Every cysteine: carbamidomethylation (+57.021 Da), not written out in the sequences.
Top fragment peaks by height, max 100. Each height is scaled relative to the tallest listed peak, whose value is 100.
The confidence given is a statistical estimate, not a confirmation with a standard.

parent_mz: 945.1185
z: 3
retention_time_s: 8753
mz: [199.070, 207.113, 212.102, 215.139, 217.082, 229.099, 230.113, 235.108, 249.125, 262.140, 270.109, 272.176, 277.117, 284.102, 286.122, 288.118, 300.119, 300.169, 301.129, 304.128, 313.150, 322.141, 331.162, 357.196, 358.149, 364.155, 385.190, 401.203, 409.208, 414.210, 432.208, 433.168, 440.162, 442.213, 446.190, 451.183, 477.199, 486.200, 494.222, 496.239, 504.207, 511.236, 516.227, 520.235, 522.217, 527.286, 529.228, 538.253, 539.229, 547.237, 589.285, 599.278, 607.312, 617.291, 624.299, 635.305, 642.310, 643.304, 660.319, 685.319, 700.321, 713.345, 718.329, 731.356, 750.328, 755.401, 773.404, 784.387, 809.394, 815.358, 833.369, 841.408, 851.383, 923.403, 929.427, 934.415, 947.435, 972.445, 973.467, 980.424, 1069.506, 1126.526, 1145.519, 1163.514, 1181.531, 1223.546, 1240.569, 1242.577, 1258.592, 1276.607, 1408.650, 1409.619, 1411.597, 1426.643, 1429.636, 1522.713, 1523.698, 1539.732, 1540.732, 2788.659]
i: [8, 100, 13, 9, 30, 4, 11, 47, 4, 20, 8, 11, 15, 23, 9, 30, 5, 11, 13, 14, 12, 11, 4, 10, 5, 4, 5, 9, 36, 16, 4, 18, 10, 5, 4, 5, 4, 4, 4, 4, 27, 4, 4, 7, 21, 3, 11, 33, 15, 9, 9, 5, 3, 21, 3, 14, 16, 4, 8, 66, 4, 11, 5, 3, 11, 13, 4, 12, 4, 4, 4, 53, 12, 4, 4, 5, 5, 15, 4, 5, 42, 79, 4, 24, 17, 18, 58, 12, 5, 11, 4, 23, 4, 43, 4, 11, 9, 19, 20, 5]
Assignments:
- y2 +DK, 262.140
- y3 +F, 409.208
- y4 +E, 538.253
- y5 +F, 685.319
- y6 +V, 784.387
- y7 +G, 841.408
- y8 +M, 972.445
- y9 +P, 1069.506
- y10 +G, 1126.526
- y11 +N, 1240.569
- y12 +W, 1426.643
- y13 +I, 1539.732
- b2 +SF, 235.108
- b3 +S, 322.141
- b4 +E, 451.183
- b5 +A, 522.217
- b6 +L, 635.305
- b7 +D, 750.328
- b8 +T, 851.383
- b11 +TQT, 1181.531
- y4-H2O, 520.235
- y11-NH3, 1223.546
- y12-H2O, 1408.650
- y12-NH3, 1409.619
- y13-NH3, 1522.713
- b3-H2O, 304.128
- b4-H2O, 433.168
- b5-H2O, 504.207
- b6-H2O, 617.291
- b8-H2O, 833.369
- b9-H2O, 934.415
- b11-H2O, 1163.514
- b12-H2O, 1276.607
- a2, 207.113
- a5, 494.222
- a6, 607.312
- internal SE-H2O, 199.070
- internal TQ-H2O, 212.102
- internal TI, 215.139
- internal SE, 217.082
- internal PM, 229.099
- internal TQ, 230.113
- internal FE-CO, 249.125
- internal SEA-H2O, 270.109
- internal IW-CO, 272.176
- internal FE, 277.117
- internal GPM, 286.122
- internal SEA, 288.118
- internal IW, 300.169
- internal WN, 301.129
- internal TTQ-H2O, 313.150
- internal TTQ, 331.162
- internal WNG, 358.149
- internal PMGV, 385.190
- internal SEAL, 401.203
- internal TTQT, 432.208
- internal DTTQ, 446.190
- y13 13C, 1540.732
Hits: {"SFSEALDTTQTIIWNGPMGVFEFDK": "99%"}
Modifications: none | Molecular formula: C129H189N29O41S | Error: +0.7 ppm | Cleavages seen: 20 of 24 | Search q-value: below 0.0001 | Residues the ladder does not order: S1-F2, T9-T11, D24-K25

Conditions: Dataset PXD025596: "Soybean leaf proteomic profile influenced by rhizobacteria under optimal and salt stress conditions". The sample originates from Glycine max. Conditions of this sample: material: leaf; setting: growth chamber, vermiculite; time: 28 days after planting. Protein cleavage by trypsin. The data come from Q Exactive HF.